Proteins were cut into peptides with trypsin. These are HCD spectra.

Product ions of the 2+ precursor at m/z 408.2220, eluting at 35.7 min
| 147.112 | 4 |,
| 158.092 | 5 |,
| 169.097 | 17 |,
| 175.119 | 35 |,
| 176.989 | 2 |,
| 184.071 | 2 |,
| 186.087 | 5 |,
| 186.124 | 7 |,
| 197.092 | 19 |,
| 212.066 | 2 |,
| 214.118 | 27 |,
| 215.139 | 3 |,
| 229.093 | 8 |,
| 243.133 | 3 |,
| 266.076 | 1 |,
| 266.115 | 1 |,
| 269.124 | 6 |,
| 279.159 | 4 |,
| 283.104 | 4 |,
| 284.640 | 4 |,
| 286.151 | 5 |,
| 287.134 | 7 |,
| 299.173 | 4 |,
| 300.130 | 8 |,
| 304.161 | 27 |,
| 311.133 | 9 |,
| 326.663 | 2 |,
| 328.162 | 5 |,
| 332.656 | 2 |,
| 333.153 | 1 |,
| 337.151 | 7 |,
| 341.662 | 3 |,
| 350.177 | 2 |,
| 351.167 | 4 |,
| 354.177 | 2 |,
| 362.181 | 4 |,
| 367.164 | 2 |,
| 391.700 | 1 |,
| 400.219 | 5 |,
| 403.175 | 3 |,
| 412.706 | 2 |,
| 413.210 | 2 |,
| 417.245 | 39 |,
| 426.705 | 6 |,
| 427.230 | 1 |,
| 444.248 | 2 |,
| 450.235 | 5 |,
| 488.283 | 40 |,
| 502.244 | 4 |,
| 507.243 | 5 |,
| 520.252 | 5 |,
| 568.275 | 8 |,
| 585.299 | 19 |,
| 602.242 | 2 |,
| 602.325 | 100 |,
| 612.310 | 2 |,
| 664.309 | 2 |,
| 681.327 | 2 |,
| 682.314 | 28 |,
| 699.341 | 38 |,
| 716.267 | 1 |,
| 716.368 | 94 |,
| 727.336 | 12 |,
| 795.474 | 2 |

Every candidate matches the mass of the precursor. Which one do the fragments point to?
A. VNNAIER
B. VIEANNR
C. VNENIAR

A

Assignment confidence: 99%
Assignments: 175.119 y1, 304.161 y2, 417.245 y3, 488.283 y4, 602.325 y5, 716.368 y6, 214.118 b2, 328.162 b3, 158.092 y1-NH3, 286.151 y2-H2O, 287.134 y2-NH3, 400.219 y3-NH3, 585.299 y5-NH3, 699.341 y6-NH3, 350.177 y6-NH3++, 197.092 b2-NH3, 311.133 b3-NH3, 186.124 a2, 186.087 int(NA), 215.139 int(IE-CO), 229.093 int(NN), 243.133 int(IE), 299.173 int(NAI), 300.130 int(NNA)